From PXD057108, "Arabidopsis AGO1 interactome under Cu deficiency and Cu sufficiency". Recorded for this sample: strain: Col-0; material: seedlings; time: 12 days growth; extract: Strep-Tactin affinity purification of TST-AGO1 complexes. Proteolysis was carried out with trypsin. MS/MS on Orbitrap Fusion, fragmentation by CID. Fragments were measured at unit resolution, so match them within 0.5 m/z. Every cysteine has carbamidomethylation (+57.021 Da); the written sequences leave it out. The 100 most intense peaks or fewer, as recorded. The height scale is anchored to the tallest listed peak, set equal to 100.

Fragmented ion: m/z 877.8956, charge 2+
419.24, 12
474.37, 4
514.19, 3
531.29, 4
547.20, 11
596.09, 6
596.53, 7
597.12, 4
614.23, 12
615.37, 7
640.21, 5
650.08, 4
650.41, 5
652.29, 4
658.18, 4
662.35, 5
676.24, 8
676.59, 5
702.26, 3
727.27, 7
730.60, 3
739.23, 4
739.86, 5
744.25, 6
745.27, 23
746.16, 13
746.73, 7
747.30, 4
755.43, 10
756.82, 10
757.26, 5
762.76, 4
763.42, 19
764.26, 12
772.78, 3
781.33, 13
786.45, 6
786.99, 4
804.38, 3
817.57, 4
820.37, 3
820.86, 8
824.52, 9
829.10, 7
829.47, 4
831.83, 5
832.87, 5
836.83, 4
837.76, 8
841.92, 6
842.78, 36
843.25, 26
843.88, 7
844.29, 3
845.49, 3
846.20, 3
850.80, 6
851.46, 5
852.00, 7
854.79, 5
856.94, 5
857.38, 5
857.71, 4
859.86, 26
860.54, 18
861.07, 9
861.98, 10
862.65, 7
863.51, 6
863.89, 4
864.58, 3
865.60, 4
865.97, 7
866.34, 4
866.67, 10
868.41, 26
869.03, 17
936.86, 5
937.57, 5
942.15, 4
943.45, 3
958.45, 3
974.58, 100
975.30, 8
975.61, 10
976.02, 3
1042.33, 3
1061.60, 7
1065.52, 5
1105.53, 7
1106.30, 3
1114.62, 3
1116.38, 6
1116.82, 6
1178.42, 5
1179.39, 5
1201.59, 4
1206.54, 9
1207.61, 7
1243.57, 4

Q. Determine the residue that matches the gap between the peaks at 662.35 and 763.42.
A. The spacing comes out at 101.07. That corresponds to threonine (T), residue mass 101.05.

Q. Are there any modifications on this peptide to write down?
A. No modifications to list.

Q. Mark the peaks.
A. 419.24 = y_3; 547.20 = y_4; 662.35 = y_5; 763.42 = y_6; 974.58 = y_8; 1105.53 = y_9; 1206.54 = y_10; 781.33 = b_7; 531.29 = b_5-H2O; 975.30 = b_9-NH3; 869.03 = prec-H2O 2+; 1207.61 = y_10 13C

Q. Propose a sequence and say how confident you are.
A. EFNGTTMPNTDQPFR (99%)

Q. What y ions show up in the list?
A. y3, y4, y5, y6, y8, y9 and y10.

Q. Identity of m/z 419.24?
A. What appears at m/z 419.24 is y_3, namely the last 3 residues (PFR), charge 1+.

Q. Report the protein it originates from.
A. Polyadenylate-binding protein RBP47C (RBP47C, Q9SX79), residues 163 to 177.